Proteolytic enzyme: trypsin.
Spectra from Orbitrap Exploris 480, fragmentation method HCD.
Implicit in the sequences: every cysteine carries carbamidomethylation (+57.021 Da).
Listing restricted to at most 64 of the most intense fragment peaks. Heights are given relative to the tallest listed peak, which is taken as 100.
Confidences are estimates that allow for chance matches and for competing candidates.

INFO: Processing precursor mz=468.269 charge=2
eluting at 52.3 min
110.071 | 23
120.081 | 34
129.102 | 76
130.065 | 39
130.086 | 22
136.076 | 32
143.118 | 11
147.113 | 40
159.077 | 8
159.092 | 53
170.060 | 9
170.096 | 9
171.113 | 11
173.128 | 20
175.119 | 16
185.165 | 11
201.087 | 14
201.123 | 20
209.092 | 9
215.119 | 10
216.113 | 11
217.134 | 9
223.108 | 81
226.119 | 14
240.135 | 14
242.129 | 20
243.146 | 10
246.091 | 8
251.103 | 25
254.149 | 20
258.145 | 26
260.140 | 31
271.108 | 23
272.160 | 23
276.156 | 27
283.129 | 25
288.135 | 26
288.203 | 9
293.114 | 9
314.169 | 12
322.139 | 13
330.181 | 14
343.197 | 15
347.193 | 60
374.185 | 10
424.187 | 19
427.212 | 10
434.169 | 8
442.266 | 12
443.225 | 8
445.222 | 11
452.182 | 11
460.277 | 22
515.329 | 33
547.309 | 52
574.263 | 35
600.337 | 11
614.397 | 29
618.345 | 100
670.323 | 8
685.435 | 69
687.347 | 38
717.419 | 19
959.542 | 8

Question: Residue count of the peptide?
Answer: The peptide has 8 residues.

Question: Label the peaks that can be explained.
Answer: 136.076 imm(Y), 175.119 y1, 223.108 a2, 251.103 b2, 288.203 y2, 322.139 b3, 515.329 y4, 614.397 y5, 685.435 y6

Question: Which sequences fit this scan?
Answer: SYAVVQLR (fairly high)
Probably co-isolated: MNKAELVASIAEK, 3+, precursor 468.59. Ions: 147.113 y1, 246.091 b2, 276.156 y2, 347.193 y3, 374.185 b3, 445.222 b4, 460.277 y4, 547.309 y5, 574.263 b5, 618.345 y6, 687.347 b6, 717.419 y7, 959.542 y9